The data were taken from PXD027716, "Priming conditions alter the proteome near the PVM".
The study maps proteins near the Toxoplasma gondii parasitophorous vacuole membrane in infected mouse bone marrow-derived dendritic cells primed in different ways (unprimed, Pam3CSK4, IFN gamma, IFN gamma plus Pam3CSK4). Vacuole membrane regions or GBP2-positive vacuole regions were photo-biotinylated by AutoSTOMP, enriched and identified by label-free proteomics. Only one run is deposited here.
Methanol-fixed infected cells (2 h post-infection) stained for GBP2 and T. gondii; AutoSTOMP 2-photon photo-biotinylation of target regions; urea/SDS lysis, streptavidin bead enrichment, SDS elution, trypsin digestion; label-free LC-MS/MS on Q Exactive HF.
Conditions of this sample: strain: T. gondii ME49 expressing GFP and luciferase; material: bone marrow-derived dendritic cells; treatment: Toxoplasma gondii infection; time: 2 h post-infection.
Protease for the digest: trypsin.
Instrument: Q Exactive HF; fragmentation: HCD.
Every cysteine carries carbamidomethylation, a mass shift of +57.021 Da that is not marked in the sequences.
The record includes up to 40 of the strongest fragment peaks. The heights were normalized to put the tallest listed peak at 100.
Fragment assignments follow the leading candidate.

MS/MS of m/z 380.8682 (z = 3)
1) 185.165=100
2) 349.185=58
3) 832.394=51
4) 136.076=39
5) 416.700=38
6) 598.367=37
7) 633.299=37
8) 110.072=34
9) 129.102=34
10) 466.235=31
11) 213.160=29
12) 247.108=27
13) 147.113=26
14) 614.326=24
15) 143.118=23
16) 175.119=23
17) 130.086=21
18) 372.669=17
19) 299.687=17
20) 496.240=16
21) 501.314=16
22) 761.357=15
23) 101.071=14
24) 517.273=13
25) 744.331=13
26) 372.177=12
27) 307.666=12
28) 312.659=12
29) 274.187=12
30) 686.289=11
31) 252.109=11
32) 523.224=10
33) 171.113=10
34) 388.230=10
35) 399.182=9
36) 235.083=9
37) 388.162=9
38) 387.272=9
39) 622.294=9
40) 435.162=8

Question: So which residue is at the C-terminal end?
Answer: That is arginine (R).

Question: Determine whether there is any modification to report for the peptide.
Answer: Modifications to report: none.

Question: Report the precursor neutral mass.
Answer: Using (m/z − 1.00728) × 3, the mass is 1139.583 Da.

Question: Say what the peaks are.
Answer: y1 at 175.12 | y2 at 274.19 | y3 at 387.27 | y4 at 501.31 | y5 at 598.37 | y5(2+) at 299.69 | b3-H2O at 388.16 | a1 at 101.07 | immonium H at 110.07 | immonium Y at 136.08

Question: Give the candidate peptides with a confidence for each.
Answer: QYNHPNIVR
Conf.: 99%
Alternative assignments: none

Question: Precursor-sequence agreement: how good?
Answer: Against the calculated m/z of 380.8685, the error is -0.7 ppm.

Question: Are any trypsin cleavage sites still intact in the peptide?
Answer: None were missed.

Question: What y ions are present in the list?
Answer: y1, y2, y3, y4 and y5.